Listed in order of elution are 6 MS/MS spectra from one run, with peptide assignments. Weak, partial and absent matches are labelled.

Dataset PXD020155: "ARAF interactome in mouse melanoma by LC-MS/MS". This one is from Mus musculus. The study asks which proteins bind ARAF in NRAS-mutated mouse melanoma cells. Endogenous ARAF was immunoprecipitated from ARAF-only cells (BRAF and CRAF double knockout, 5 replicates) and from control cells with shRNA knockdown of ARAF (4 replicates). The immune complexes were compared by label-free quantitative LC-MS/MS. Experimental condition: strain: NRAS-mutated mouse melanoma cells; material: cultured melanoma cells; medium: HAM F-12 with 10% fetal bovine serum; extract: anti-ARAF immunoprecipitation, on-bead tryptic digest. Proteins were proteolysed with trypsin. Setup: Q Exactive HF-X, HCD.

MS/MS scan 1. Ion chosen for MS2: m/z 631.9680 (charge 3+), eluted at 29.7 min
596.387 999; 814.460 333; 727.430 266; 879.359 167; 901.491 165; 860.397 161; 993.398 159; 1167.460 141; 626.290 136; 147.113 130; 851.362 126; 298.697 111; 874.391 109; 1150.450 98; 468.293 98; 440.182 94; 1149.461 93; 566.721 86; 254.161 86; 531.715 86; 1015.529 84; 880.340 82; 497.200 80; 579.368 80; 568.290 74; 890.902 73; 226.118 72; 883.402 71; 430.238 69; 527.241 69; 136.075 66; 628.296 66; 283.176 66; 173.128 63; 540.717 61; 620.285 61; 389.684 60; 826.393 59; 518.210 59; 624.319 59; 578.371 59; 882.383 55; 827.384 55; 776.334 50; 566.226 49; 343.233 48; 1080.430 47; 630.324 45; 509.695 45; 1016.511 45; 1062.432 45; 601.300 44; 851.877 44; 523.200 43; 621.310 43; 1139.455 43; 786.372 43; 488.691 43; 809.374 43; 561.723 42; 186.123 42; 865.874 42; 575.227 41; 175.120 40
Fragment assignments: nothing assigned
Suggested sequence: no peptide assigned

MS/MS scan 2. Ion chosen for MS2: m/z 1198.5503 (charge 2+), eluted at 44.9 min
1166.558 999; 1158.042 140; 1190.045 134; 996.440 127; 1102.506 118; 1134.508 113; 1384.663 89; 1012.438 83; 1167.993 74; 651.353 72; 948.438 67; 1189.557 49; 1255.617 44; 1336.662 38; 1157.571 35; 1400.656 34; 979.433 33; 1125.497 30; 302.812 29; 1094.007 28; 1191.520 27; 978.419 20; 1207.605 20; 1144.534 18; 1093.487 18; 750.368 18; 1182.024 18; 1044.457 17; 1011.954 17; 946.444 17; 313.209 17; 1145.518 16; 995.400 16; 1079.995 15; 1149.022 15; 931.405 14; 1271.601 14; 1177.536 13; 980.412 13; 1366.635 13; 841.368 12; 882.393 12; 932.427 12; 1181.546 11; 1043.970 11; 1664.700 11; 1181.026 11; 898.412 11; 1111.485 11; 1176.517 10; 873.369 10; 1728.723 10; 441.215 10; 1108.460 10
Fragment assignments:
  441.215 y3 +MYK
  651.353 y5 +PL
  1255.617 y10
  1384.663 y11 +E
  313.209 b2 +RR
  750.368 b6
  1012.438 b8 +M(ox)D
  873.369 b14(2+)
  1043.970 b17(2+) +PLM
  1125.497 b18(2+) +Y
  1111.485 y18-18(2+)
  948.438 b8-64
  995.400 b8-17
  1728.723 b14-17
  1190.045 p-17(2+)
Suggested sequence: RRGHNEM(ox)DEPMFTQPLMYK, fair, 70% / RRGHNEMDEPM(ox)FTQPLMYK, speculative, 20%
The site of the modification is ambiguous.
From protein: 2-oxoglutarate dehydrogenase-like, mitochondrial (Ogdhl, E9Q7L0)
Protein's organism: Mus musculus

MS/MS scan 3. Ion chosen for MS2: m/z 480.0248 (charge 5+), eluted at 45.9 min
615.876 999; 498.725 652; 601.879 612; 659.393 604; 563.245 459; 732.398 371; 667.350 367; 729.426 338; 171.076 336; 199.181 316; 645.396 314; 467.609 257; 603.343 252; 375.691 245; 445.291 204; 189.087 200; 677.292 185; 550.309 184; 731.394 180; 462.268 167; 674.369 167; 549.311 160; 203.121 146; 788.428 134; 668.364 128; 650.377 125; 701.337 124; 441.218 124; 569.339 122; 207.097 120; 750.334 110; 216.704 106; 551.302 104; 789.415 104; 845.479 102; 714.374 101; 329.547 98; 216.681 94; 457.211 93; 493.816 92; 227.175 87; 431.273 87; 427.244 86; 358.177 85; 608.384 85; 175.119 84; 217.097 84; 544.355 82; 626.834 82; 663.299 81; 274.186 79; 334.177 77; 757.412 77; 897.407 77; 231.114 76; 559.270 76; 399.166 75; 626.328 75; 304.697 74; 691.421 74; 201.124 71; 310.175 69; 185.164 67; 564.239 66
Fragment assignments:
  310.175 y2 +YK
  457.211 y3 +M(ox)
  667.350 y5 +PL
  334.177 y5(2+)
  375.691 b6(2+)
  498.725 b8(2+) +MD
  563.245 b9(2+) +E
  677.292 b11(2+) +PM
Suggested sequence: RRGHNEMDEPMFTQPLM(ox)YK, good, 90%
Modified residues: oxidation on M17
From protein: 2-oxoglutarate dehydrogenase-like, mitochondrial (Ogdhl, E9Q7L0)
Protein's organism: Mus musculus
Looks chimeric with: STRFEEFLQRK/3 at m/z 480.92, with b2 189.087, y3 431.273, y4 544.355, y5 691.421, b7 897.407

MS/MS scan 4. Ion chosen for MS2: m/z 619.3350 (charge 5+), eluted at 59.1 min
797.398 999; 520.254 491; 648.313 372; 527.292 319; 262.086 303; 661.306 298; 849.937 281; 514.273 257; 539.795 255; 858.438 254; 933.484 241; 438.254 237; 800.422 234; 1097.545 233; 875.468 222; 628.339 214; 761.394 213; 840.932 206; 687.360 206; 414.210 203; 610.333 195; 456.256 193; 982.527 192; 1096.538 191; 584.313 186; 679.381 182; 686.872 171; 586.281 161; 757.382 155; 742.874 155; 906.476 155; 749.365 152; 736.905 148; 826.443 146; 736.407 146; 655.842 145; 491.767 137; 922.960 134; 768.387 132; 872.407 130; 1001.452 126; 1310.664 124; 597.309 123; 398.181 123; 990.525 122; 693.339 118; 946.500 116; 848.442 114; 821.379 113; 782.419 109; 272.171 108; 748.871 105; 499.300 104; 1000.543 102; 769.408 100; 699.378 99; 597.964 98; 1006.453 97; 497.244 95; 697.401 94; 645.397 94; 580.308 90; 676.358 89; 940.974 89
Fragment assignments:
  580.308 y5
  679.381 y6 +V
  438.254 y8(2+) +PV
  990.525 y9 +D
  848.442 y16(2+)
  940.974 y18(2+) +AN
  699.378 b6
  800.422 b7 +T
  1000.543 b9 +LS
  906.476 b26(3+)
  782.419 b7-18
  982.527 b9-18
  491.767 b9-18(2+)
Suggested sequence: VTDRNITLSLVANPSHLEAADPVVM(ox)GKTK, good, 90%
Modified residues: oxidation on M25
From protein: 2-oxoglutarate dehydrogenase complex component E1 (Ogdh, Q60597)
Protein's organism: Mus musculus
Looks chimeric with: RAGELTEDEVERVITIM(ox)QNPR/4 at m/z 618.82, with y2 272.171, b4 414.210, y4 514.273, b5 527.292, b6 628.339, y5 661.306, b7 757.382, b8 872.407, b9 1001.452

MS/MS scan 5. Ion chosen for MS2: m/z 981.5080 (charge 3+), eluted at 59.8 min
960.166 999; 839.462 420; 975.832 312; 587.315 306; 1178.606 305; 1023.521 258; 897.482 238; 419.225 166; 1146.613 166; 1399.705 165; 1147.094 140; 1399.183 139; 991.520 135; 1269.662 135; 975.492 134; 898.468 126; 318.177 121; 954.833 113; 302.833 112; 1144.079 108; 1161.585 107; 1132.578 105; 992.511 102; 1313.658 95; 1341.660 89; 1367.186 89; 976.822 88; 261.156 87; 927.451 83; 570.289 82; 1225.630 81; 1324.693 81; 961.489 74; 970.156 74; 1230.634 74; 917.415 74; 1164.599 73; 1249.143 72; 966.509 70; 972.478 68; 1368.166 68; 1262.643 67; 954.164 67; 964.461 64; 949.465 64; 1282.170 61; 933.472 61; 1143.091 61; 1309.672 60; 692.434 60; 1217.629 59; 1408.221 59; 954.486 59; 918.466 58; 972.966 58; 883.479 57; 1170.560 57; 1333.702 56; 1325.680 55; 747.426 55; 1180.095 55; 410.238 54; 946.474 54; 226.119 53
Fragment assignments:
  261.156 y2 +NK
  318.177 y3 +G
  419.225 y4 +T
  587.315 y6 +PA
  897.482 y10
  1225.630 y13 +GRD
  1324.693 y14 +V
  1132.578 y21(2+)
  1217.629 y23(2+) +LG
  883.479 y25(3+) +TL
  1269.662 b11
  1023.521 b17(2+)
  1143.091 b20(2+) +PAA
  1178.606 b21(2+) +A
  1262.643 b23(2+) +PA
  570.289 y6-17
  933.472 y18-18(2+)
  975.492 p-18(3+)
  975.832 p-17(3+)
Suggested sequence: FM(ox)TLLGHSRPIWYVGRDPAAAPATGNK, good, 90%
Modified residues: oxidation on M2
From protein: 2-oxoglutarate dehydrogenase-like, mitochondrial (Ogdhl, E9Q7L0)
Protein's organism: Mus musculus

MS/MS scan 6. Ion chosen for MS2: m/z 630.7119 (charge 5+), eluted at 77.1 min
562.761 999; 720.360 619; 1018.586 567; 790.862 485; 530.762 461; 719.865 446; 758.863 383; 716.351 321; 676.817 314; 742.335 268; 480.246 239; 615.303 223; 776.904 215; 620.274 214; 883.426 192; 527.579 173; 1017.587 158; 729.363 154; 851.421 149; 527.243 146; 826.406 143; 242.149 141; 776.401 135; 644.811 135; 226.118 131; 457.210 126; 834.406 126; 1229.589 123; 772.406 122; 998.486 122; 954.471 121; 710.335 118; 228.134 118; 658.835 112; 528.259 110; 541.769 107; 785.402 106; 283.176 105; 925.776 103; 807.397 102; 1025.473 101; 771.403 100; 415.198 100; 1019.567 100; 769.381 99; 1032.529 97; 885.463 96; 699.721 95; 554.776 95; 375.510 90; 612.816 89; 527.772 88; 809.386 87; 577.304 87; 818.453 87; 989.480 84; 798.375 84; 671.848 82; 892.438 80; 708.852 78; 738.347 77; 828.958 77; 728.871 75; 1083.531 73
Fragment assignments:
  562.761 y9(2+)
  375.510 y9(3+)
  620.274 y10(2+) +D
  676.817 y11(2+) +L
  742.335 y12(2+) +M
  790.862 y13(2+) +P
  527.579 y13(3+)
  925.776 y24(3+)
  228.134 b2 +QV
  728.871 b13(2+)
  785.402 b14(2+) +I
  530.762 y9-64(2+)
  710.335 y12-64(2+)
  758.863 y13-64(2+)
  415.198 b4-17
  612.816 b11-18(2+)
  719.865 b13-18(2+)
  720.360 b13-17(2+)
  776.401 b14-18(2+)
  776.904 b14-17(2+)
  457.210 internal-DIPM
Suggested sequence: QVFGAFGEIRHVDIPMLDPYREEM(ox)AGR, good, 90%
Modified residues: oxidation on M24
From protein: A-kinase anchoring protein 17A (Akap17a, A0AAA9WW07)
Protein's organism: Mus musculus